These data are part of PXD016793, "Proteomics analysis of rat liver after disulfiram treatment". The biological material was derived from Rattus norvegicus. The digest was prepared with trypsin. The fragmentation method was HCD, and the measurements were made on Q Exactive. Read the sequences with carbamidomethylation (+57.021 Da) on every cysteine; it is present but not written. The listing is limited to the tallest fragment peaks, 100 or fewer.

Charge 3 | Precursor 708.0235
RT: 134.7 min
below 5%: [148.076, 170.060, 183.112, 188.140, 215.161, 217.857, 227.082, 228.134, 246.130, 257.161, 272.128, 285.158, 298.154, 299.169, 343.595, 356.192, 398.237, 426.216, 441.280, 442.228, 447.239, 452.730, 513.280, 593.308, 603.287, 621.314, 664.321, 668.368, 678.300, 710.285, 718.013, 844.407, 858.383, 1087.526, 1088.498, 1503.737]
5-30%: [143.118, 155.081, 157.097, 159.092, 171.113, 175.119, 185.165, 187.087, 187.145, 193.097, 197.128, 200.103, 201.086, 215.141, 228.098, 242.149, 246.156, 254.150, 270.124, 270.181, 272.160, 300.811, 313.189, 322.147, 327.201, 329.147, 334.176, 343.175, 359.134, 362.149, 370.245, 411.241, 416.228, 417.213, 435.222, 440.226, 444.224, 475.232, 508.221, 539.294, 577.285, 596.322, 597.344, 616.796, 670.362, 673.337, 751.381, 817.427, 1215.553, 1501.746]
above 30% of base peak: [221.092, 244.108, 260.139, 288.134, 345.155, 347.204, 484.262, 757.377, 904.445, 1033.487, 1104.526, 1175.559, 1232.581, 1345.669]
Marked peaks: 175.119 -> y1 +R | 246.156 -> y2 +A | 347.204 -> y3 +T | 484.262 -> y4 +H | 597.344 -> y5 +L | 757.377 -> y6 +C | 904.445 -> y7 +F | 452.730 -> y7^2 | 1033.487 -> y8 +E | 1104.526 -> y9 +A | 1175.559 -> y10 +A | 1232.581 -> y11 +G | 616.796 -> y11^2 | 1345.669 -> y12 +L | 673.337 -> y12^2 | 1501.746 -> y14 +GV | 751.381 -> y14^2 | 221.092 -> b2 +YG | 334.176 -> b3 +I | 435.222 -> b4 +T | 1215.553 -> y11-17 | 417.213 -> b4-18 | 603.287 -> b5-18 | 193.097 -> a2 | 143.118 -> GI-28 internal | 157.097 -> GV internal | 171.113 -> GI internal | 187.145 -> IT-28 internal | 197.128 -> IT-18 internal | 200.103 -> GAA internal | 201.086 -> AE internal | 215.141 -> IT internal | 242.149 -> LGA internal | 244.108 -> WG internal | 254.150 -> GIT-18 internal | 260.139 -> TW-28 internal | 270.124 -> TW-18 internal | 270.181 -> GVL internal | 272.160 -> GIT internal | 288.134 -> TW internal | 313.189 -> LGAA internal | 327.201 -> GVLG internal | 329.147 -> GAAE internal | 343.175 -> WGV internal | 345.155 -> TWG internal | 444.224 -> TWGV internal | 159.092 -> W immonium
Proposed peptide: YGITWGVLGAAEFCLHTAR
Estimated probability: 0.99
Modified residues: only the fixed ones
Formula: C97H144N26O26S
Calculated monoisotopic mass: 2121.0466 Da
Precursor error: +1.0 ppm
Explained intensity: 79%
Bond coverage: 16 of 18
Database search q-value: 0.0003
Species: Rattus norvegicus
Neutral mass: 2121.049 Da
Order not fixed by the main ion series: Y1-G2, G6-V7